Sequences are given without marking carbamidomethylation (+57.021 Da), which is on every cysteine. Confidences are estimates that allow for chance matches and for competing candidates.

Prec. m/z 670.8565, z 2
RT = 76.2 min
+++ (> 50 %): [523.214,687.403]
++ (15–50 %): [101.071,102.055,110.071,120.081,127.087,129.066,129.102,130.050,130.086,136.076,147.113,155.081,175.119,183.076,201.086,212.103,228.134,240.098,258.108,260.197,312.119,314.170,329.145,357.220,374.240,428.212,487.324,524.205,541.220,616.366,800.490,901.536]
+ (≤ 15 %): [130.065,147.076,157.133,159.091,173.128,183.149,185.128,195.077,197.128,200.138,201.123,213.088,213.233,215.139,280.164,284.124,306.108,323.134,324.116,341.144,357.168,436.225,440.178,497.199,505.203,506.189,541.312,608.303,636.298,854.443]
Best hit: [Gln->pyro-Glu]-QAEQTLAELNIK (firm)
PTMs: cyclisation to pyroglutamate on the N-terminus; Elemental formula: C58H97N15O21; Theoretical neutral mass: 1339.6983 Da; Matched intensity: 69%; Backbone bonds with an ion: 10 of 11; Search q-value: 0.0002; Measured neutral mass: 1339.698 Da
Fragment annotation:
- 687.403: y6
- 523.214: b5-H2O
- 102.055: immonium E
- 129.102: y1-H2O
- 800.490: y7
- 487.324: y4
- 240.098: int EQ-H2O
- 147.113: y1
- 616.366: y5
- 374.240: y3
- 312.119: b3
- 541.220: b5
- 183.076: b2
- 101.071: immonium Q
- 901.536: y8
- 260.197: y2
- 228.134: int LN
- 130.086: y1-NH3
- 428.212: int AELN
- 155.081: a2
- 201.086: int AE
- 329.145: int AEQ
- 258.108: int EQ
- 314.170: int LAE
- 636.298: b6-H2O
- 200.138: int LN-CO
- 440.178: b4
- 284.124: a3
- 215.139: int TL
- 185.128: int LA
- 197.128: int TL-H2O
- 157.133: int LA-CO

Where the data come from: This sample is of Dreissena polymorpha origin. enzyme=trypsin. Mass spectrometer used: Q Exactive HF.